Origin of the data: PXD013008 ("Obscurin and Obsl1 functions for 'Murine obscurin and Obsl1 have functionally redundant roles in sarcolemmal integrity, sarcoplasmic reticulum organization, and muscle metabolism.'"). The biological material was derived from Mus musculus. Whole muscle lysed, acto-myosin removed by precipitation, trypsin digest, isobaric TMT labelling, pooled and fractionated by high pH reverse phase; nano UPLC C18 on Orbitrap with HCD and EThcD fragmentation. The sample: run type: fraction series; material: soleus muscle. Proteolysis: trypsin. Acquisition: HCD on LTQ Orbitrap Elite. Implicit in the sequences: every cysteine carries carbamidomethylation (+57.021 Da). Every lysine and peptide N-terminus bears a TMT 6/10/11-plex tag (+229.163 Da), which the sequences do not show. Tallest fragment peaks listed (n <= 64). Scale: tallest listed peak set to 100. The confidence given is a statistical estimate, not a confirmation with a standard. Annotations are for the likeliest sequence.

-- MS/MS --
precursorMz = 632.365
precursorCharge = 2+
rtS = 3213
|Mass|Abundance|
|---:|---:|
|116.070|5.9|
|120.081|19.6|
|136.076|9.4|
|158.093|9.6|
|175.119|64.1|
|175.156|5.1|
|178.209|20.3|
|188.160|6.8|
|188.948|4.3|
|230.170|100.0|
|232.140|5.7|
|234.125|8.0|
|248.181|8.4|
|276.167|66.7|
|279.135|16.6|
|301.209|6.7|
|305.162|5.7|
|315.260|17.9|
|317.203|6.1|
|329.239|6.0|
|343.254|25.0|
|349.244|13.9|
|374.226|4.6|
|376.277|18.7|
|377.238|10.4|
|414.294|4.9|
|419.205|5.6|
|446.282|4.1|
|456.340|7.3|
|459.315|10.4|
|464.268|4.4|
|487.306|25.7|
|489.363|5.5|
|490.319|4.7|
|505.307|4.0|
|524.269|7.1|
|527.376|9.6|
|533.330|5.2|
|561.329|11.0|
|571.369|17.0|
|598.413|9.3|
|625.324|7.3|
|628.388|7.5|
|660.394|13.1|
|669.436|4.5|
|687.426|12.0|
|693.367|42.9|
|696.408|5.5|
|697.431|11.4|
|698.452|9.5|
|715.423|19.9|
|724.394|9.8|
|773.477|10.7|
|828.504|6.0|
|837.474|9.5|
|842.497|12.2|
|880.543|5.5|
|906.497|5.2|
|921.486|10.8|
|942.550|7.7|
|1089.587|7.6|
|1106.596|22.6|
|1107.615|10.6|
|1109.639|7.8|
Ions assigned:
- 175.119: y(1)
- 693.367: y(6)
- 921.486: y(8)
- 343.254: b(1)
- 456.340: b(2)
- 571.369: b(3)
- 628.388: b(4)
- 715.423: b(5)
- 828.504: b(6)
- 942.550: b(7)
- 158.093: y(1)-NH3
- 305.162: y(2)-NH3
- 419.205: y(3)-NH3
- 315.260: a(1)
- 687.426: a(5)
- 120.081: imm(F)
- 230.170: tag ion
Peptide call: LLDGSINFR
Certainty: very strong
Could also be: none close
Modifications: only the fixed ones | Molecular formula: C54[13C]4H95N14[15N]O16 | Share of listed intensity explained: 44% | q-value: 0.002 | Source protein: Collagen alpha-3(VI) chain (Col6a3, E9PWQ3) | Species: Mus musculus | Neutral mass: 1262.715 Da | Specificity: one end was not made by the enzyme | Order not shown by the fragments: none